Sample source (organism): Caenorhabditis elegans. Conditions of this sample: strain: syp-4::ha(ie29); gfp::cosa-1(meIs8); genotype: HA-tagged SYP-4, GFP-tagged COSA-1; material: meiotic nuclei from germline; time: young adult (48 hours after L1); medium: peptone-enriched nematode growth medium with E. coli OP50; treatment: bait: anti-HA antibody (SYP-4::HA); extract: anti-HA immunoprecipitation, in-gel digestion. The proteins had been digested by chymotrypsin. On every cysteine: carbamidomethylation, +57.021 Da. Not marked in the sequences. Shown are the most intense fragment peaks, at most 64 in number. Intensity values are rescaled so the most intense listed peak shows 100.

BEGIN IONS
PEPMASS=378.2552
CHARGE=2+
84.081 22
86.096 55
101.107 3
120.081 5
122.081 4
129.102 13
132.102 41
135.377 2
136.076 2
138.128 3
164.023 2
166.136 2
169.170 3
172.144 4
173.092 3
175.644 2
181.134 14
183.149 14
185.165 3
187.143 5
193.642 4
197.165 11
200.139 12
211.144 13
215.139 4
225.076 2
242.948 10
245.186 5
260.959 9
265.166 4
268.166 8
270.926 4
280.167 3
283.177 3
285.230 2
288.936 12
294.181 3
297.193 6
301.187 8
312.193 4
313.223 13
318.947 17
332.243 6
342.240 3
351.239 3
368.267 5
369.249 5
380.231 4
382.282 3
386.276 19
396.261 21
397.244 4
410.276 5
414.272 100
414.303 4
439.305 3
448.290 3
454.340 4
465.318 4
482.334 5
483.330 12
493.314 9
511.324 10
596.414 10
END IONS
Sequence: KATLPLL
Estimated probability: 99%
Alternatives: nothing close
Elemental formula: C36H66N8O9 | Theoretical neutral mass: 754.4953 Da | Precursor mass error: +0.8 ppm | Bond coverage: 5 of 6 | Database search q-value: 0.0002 | From protein: Large ribosomal subunit protein uL30 (rpl-7, O01802) | Location: 123-129 | Cleavage: one end was not made by the enzyme
Interpreted peaks: 414.272 = b4, 86.096 = Imm-L/I, 132.102 = y1, 84.081 = Imm-K-NH3, 396.261 = b4-H2O, 386.276 = a4, 183.149 = internal-LP-CO, 211.144 = internal-LP, 483.330 = a5, 200.139 = b2, 511.324 = b5, 493.314 = b5-H2O, 301.187 = b3, 369.249 = prec-H2O++, 245.186 = y2, 187.143 = internal-TL-CO, 172.144 = a2, 215.139 = internal-TL, 397.244 = b4-NH3, 312.193 = internal-TLP, 283.177 = b3-H2O, 294.181 = internal-TLP-H2O, 342.240 = y3, 173.092 = internal-AT, 101.107 = a1